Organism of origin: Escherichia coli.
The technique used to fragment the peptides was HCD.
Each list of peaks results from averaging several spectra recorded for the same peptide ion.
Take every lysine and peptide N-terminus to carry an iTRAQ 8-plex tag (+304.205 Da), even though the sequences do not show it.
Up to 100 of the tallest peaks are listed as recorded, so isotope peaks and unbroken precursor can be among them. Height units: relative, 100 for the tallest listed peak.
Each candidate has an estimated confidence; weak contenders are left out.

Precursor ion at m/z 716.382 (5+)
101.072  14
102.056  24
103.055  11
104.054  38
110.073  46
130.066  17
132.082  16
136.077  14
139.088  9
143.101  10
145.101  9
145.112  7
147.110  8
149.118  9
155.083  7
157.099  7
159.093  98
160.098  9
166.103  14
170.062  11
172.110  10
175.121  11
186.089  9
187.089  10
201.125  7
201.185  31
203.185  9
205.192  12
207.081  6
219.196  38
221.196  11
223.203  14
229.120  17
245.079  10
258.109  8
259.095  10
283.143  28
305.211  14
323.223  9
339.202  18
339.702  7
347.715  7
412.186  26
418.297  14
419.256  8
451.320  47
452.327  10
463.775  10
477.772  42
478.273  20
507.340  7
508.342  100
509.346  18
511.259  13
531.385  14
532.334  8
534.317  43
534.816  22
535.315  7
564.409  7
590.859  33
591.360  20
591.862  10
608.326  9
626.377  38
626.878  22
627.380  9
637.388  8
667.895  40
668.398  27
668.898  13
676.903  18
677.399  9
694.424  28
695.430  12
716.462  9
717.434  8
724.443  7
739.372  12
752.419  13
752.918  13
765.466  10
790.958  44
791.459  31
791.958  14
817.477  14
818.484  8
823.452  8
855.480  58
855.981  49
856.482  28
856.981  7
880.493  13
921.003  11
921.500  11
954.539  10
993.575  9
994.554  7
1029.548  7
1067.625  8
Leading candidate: NIVGEHLLATLDEMFSPGQEVLDAWGK 99%
Chemical formula: C147[13C]14H253N39[15N]2O48S
Matched intensity: 76%
From protein: Flavohemoprotein (hmp, P24232)
Residues: 96-122
Residues the ladder does not order: I2-E5, L11-D12, F15-S16, P17-V21
Annotation: 101.072 imm(Q), 102.056 imm(E), 104.054 imm(M), 110.073 imm(H), 155.083 int PG, 157.099 int VG, 159.093 imm(W), 160.098 imm(W) isotope, 186.089 int GQ, 201.125 int LD-CO, 229.120 int LD, 245.079 int DE, 258.109 int QE, 283.143 int PGQ, 305.211 cleaved tag, 339.202 y3-NH3++, 339.702 y3-NH3++ isotope, 347.715 y3++, 412.186 int PGQE, 419.256 b1, 451.320 y1, 452.327 y1 isotope, 477.772 b6++, 478.273 b6++ isotope, 508.342 y2, 509.346 y2 isotope, 511.259 int PGQEV, 534.317 b7++, 534.816 b7++ isotope, 535.315 b7++ 2nd isotope, 590.859 b8++, 591.360 b8++ isotope, 591.862 b8++ 2nd isotope, 626.377 b9++, 626.878 b9++ isotope, 627.380 b9++ 2nd isotope, 667.895 b10-H2O++, 668.398 b10-H2O++ isotope, 668.898 b10-H2O++ 2nd isotope, 676.903 b10++, 677.399 b10++ isotope, 694.424 y3, 695.430 y3 isotope, 724.443 b11-H2O++, 752.419 y11++, 752.918 y11++ isotope, 765.466 y4, 790.958 b12++, 791.459 b12++ isotope, 791.958 b12++ 2nd isotope, 817.477 b5, 818.484 b5 isotope, 855.480 b13++, 855.981 b13++ isotope, 856.482 b13++ 2nd isotope, 856.981 b13++ 3rd isotope, 880.493 y5, 921.003 b14++, 921.500 b14++ isotope, 954.539 b6, 993.575 y6, 1029.548 b16-NH3++, 1067.625 b7